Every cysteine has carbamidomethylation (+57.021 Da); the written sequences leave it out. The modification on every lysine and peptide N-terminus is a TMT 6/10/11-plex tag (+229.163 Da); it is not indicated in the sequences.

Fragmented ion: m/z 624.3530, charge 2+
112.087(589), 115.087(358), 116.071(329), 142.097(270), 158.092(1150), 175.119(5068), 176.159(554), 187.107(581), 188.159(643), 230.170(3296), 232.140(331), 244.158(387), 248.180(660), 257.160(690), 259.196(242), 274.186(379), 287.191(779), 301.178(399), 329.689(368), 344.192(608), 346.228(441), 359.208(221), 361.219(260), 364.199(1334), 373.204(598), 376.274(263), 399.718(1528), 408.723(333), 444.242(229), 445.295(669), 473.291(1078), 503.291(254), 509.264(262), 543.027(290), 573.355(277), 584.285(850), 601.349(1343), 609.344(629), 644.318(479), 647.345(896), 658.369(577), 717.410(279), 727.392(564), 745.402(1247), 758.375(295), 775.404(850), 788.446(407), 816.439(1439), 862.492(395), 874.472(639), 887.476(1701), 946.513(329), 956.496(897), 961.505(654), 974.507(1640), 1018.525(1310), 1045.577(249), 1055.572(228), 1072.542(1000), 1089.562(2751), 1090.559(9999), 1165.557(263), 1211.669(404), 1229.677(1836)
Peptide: GSVQGSAASVR - probable, 90%
Molecular formula: C48[13C]4H91N16[15N]O18 | Calculated mass: 1246.6833 Da | Share of listed intensity explained: 51% | Backbone bonds with an ion: 10 of 10 | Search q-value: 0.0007 | Protein match: EF-hand domain-containing protein (NEMVEDRAFT_v1g160849, A7RN85) | Neutral mass: 1246.691 Da | Residues whose order the peaks leave open: none
Peaks accounted for: immonium R-NH3 (112.087), y1-NH3 (158.092), y1 (175.119), internal-SV (187.107), whole tag (230.170), y2-NH3 (257.160), a1 (259.196), y2 (274.186), b1 (287.191), y3-NH3 (344.192), a2 (346.228), y3 (361.219), a3 (445.295), b3 (473.291), y5 (503.291), a4 (573.355), b4 (601.349), y7 (647.345), b5 (658.369), a6 (717.410), b6-H2O (727.392), b6 (745.402), y8-NH3 (758.375), y8 (775.404), a7 (788.446), b7 (816.439), y9 (874.472), b8 (887.476), a9 (946.513), b9-H2O (956.496), y10 (961.505), b9 (974.507), b10-H2O (1055.572)

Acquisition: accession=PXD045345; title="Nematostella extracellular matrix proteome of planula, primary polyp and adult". Sample species: Nematostella vectensis. Conditions of this sample: material: decellularized mesoglea (extracellular matrix). Enzyme used for proteolysis: trypsin. The peptides were measured on Q Exactive.